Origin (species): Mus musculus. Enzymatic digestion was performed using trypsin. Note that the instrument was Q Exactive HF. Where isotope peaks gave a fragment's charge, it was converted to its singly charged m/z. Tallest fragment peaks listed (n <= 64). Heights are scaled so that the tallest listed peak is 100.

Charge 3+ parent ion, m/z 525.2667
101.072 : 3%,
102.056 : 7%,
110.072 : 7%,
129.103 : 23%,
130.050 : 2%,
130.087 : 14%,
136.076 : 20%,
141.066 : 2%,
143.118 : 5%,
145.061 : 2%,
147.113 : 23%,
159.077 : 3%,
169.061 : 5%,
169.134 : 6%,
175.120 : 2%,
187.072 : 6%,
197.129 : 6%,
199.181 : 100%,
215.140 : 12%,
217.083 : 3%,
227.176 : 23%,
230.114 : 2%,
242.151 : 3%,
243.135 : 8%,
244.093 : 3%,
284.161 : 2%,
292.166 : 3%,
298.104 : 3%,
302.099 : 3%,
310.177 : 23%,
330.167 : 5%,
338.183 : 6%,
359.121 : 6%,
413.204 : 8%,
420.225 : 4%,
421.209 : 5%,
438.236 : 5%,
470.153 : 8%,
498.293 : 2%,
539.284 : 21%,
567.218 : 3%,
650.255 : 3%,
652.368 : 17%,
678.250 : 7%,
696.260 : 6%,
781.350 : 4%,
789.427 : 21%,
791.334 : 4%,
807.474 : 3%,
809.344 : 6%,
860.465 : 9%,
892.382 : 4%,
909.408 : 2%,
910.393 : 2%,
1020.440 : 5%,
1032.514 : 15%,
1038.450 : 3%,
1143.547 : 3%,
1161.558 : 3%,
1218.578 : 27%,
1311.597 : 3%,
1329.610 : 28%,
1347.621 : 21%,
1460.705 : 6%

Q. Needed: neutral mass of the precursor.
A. 1572.778 Da, which is the difference m/z − 1.00728 multiplied by 3.

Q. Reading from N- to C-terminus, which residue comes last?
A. Lysine, written K.

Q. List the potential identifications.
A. LLEGED[Carbamidomethyl]AHLTQYK, very likely

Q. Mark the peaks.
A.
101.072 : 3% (Imm-Q),
102.056 : 7% (Imm-E),
110.072 : 7% (Imm-H),
129.103 : 23% (y1-H2O),
130.050 : 2% (none),
130.087 : 14% (y1-NH3),
136.076 : 20% (Imm-Y),
141.066 : 2% (none),
143.118 : 5% (none),
145.061 : 2% (none),
147.113 : 23% (y1),
159.077 : 3% (int. EG-CO),
169.061 : 5% (int. EG-H2O),
169.134 : 6% (none),
175.120 : 2% (none),
187.072 : 6% (int. EG),
197.129 : 6% (int. LT-H2O),
199.181 : 100% (a2),
215.140 : 12% (int. LT),
217.083 : 3% (none),
227.176 : 23% (b2),
230.114 : 2% (int. TQ),
242.151 : 3% (none),
243.135 : 8% (int. LE),
244.093 : 3% (int. D[Carbamidomethyl]A),
284.161 : 2% (none),
292.166 : 3% (y2-H2O),
298.104 : 3% (none),
302.099 : 3% (int. ED[Carbamidomethyl]),
310.177 : 23% (y2),
330.167 : 5% (none),
338.183 : 6% (none),
359.121 : 6% (int. GED[Carbamidomethyl]),
413.204 : 8% (none),
420.225 : 4% (y3-H2O),
421.209 : 5% (y3-NH3),
438.236 : 5% (y3),
470.153 : 8% (none),
498.293 : 2% (none),
539.284 : 21% (y4),
567.218 : 3% (none),
650.255 : 3% (none),
652.368 : 17% (y5),
678.250 : 7% (none),
696.260 : 6% (none),
781.350 : 4% (none),
789.427 : 21% (y6),
791.334 : 4% (none),
807.474 : 3% (none),
809.344 : 6% (none),
860.465 : 9% (y7),
892.382 : 4% (none),
909.408 : 2% (none),
910.393 : 2% (none),
1020.440 : 5% (none),
1032.514 : 15% (y8),
1038.450 : 3% (none),
1143.547 : 3% (y9-H2O),
1161.558 : 3% (y9),
1218.578 : 27% (y10),
1311.597 : 3% (none),
1329.610 : 28% (y11-H2O),
1347.621 : 21% (y11),
1460.705 : 6% (y12)